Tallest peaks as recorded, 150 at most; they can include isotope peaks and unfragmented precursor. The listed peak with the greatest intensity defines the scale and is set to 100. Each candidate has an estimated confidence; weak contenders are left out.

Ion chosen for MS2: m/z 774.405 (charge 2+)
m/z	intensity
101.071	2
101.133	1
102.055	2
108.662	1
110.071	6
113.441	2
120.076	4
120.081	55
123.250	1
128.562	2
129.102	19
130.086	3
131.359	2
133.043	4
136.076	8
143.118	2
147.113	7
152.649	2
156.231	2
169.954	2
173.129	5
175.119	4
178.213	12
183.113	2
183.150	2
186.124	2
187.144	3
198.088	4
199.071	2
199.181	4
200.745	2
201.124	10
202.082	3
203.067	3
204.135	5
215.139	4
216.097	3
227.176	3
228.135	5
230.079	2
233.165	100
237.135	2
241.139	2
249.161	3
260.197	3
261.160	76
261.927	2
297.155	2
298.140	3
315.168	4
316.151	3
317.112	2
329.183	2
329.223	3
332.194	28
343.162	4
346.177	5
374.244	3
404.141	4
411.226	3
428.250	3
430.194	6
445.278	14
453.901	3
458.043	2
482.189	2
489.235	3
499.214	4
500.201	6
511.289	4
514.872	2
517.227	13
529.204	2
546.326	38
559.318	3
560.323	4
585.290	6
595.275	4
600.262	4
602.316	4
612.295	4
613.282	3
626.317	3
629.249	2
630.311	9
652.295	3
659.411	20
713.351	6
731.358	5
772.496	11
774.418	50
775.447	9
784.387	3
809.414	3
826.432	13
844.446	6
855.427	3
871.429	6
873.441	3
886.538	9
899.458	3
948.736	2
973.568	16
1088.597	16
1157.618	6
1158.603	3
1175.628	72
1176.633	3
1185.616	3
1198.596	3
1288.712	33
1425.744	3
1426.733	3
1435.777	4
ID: (+42.01)-VSNSSILC(+57.02)SIAINK
Probability correct: 90%
Mods: acetylation on the N-terminus and carbamidomethylation on C8 | Formula: C65H114N18O23S | Calculated monoisotopic mass: 1546.8025 Da | Order not shown by the fragments: V1-N3, L7-I10
Interpreted peaks:
y(1)-H2O	129.10
y(1)-NH3	130.09
immonium C(cam)	133.04
y(1)	147.11
a(2)	201.12
y(2)	261.16
a(3)	315.17
b(3)	343.16
y(3)	374.24
y(4)-NH3	428.25
b(4)	430.19
y(4)	445.28
a(5)	489.24
b(5)-H2O	499.21
b(5)-NH3	500.20
b(5)	517.23
a(6)	602.32
b(6)-H2O	612.30
b(6)-NH3	613.28
b(6)	630.31
precursor++	774.42

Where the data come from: In terms of species, the sample is from Borreliella burgdorferi. Conditions of this sample: run type: fraction series; strain: B31-5A4; extract: total proteome, high pH reversed-phase fractionation; fraction: fraction 10.